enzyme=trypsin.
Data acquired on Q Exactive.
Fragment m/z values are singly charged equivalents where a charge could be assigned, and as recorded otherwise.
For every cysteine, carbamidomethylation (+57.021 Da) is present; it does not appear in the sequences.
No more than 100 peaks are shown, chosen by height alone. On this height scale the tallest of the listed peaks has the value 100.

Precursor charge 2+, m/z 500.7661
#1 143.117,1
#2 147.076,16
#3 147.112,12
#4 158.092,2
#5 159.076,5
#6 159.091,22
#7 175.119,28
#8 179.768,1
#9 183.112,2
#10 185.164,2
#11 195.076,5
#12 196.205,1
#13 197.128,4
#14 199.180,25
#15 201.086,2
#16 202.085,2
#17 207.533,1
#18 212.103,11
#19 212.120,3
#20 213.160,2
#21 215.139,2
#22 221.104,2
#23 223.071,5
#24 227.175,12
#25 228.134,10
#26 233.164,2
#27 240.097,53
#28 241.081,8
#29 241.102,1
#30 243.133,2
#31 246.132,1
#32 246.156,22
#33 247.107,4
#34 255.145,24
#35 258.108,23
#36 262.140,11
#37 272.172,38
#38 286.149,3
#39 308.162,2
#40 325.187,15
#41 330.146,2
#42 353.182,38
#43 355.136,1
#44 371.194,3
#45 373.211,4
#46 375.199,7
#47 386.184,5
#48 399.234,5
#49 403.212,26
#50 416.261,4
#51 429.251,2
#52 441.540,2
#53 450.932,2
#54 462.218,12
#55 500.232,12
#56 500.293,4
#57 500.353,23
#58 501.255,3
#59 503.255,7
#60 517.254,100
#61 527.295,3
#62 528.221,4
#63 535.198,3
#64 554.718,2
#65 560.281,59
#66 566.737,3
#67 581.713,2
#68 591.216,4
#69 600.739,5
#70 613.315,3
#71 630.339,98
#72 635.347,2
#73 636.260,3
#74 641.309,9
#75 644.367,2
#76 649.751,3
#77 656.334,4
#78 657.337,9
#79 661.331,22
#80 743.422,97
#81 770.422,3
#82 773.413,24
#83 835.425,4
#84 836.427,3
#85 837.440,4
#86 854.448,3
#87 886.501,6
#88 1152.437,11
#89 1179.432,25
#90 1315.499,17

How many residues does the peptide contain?
It has 8 residues.

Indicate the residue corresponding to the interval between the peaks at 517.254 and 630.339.
The residue mass of leucine or isoleucine (L/I) is 113.084, which matches the gap of 113.085.

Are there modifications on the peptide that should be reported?
The answer is no.

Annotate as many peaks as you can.
175.12 is y1 +R; 272.17 is y2 +P; 403.21 is y3 +M; 517.25 is y4 +N; 630.34 is y5 +L; 743.42 is y6 +L; 258.11 is b2 +EQ; 371.19 is b3 +L; 158.09 is y1-NH3; 255.15 is y2-NH3; 386.18 is y3-NH3; 613.32 is y5-NH3; 854.45 is y7-NH3; 240.10 is b2-H2O; 241.08 is b2-NH3; 353.18 is b3-H2O; 199.18 is int(LL-CO); 227.18 is int(LL); 228.13 is int(LN); 241.10 is b2-H2O 13C

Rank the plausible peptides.
1) EQLLNMPR - 0.99

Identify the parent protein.
Pumilio domain-containing protein 12 (puf-12, Q09622), residues 219 to 226.

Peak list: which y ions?
y1, y2, y3, y4, y5 and y6.

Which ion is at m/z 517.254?
The peak at m/z 517.254 comes from y4, that is, the last 4 residues (NMPR), charge 1+.